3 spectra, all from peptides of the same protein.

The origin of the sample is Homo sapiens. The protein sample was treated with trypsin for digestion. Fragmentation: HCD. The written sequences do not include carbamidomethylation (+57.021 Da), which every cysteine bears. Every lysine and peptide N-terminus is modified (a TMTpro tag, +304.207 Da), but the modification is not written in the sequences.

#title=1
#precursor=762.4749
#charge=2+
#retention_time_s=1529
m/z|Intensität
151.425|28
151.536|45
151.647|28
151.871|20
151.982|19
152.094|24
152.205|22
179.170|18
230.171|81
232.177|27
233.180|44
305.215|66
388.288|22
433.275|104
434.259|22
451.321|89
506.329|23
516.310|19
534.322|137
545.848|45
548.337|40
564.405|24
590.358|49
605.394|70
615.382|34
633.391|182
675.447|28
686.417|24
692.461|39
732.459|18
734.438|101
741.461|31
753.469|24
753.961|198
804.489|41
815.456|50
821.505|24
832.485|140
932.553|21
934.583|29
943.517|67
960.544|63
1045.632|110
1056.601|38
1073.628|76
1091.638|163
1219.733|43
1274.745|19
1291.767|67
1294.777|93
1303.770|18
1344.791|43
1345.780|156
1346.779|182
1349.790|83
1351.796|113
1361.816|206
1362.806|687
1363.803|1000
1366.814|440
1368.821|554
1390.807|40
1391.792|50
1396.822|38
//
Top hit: ERLEQIK
Estimated probability: 0.98
Peak annotations: 451.32 y1 | 564.41 y2 | 692.46 y3 | 821.51 y4 | 934.58 y5 | 545.85 y6++ | 434.26 b1 | 590.36 b2 | 832.49 b4 | 960.54 b5 | 1073.63 b6 | 686.42 b3-NH3 | 815.46 b4-NH3 | 943.52 b5-NH3 | 1056.60 b6-NH3 | 675.45 a3 | 804.49 a4 | 932.55 a5 | 1045.63 a6 | 753.47 precursor-H2O++ | 753.96 precursor-NH3++ | 305.22 intact tag

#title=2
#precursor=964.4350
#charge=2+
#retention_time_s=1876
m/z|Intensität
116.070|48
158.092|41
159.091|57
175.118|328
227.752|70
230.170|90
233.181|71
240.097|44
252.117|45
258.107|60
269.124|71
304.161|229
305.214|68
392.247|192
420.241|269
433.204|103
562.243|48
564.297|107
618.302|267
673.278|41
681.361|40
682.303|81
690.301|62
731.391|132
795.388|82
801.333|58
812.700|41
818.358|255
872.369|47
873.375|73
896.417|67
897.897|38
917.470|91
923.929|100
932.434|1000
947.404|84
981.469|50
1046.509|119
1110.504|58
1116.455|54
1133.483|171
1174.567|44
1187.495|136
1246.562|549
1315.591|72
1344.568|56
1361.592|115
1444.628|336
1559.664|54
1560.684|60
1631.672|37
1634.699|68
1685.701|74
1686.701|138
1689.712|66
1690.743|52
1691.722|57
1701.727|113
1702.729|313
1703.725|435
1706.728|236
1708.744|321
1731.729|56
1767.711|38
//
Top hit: DM[Oxidation]DLWEQQEEER
Estimated probability: 0.99
Peak annotations: 175.12 y1 | 304.16 y2 | 433.20 y3 | 562.24 y4 | 690.30 y5 | 818.36 y6 | 947.40 y7 | 1133.48 y8 | 1246.56 y9 | 1361.59 y10 | 420.24 b1 | 682.30 b3 | 795.39 b4 | 981.47 b5 | 1110.50 b6 | 158.09 y1-NH3 | 673.28 y5-NH3 | 801.33 y6-NH3 | 1116.46 y8-NH3 | 1344.57 y10-NH3 | 1444.63 y11-CH4SO | 618.30 b3-CH4SO | 731.39 b4-CH4SO | 917.47 b5-CH4SO | 1046.51 b6-CH4SO | 1174.57 b7-CH4SO | 392.25 a1 | 932.43 precursor-CH4SO++ | 159.09 W immonium | 305.21 intact tag

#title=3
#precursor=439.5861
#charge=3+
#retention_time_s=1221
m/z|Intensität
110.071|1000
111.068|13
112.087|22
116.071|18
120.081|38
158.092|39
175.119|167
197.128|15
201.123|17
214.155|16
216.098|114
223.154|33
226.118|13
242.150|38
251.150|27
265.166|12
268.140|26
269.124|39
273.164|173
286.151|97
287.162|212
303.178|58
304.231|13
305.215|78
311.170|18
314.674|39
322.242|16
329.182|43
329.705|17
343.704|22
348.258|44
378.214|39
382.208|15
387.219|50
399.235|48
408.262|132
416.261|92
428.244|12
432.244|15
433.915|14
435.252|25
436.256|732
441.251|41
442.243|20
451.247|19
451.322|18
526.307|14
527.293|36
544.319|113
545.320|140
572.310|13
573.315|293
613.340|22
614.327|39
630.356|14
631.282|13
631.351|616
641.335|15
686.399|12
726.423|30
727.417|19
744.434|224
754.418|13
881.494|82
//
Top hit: MHLSQIQR
Estimated probability: 0.99
Peak annotations: 175.12 y1 | 303.18 y2 | 416.26 y3 | 544.32 y4 | 631.35 y5 | 744.43 y6 | 881.49 y7 | 441.25 y7++ | 436.26 b1 | 573.32 b2 | 287.16 b2++ | 686.40 b3 | 343.70 b3++ | 387.22 b4++ | 451.25 b5++ | 158.09 y1-NH3 | 286.15 y2-NH3 | 399.24 y3-NH3 | 526.31 y4-H2O | 527.29 y4-NH3 | 613.34 y5-H2O | 614.33 y5-NH3 | 726.42 y6-H2O | 727.42 y6-NH3 | 432.24 y7-H2O++ | 378.21 b4-H2O++ | 442.24 b5-H2O++ | 408.26 a1 | 545.32 a2 | 433.92 precursor-NH3+++ | 201.12 internal LS | 214.16 internal QI-CO | 216.10 internal SQ | 223.15 internal HL-CO | 242.15 internal QI | 251.15 internal HL | 311.17 internal LSQ-H2O | 329.18 internal LSQ | 110.07 H immonium | 112.09 R-NH3 immonium | 305.22 intact tag

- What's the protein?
  Eukaryotic translation initiation factor 3 subunit A (EIF3A, Q14152).

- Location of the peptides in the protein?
  MHLSQIQR (203-210), ERLEQIK (638-644), DMDLWEQQEEER (721-732).

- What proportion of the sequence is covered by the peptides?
  In residues: 27 of 1382, or 2%.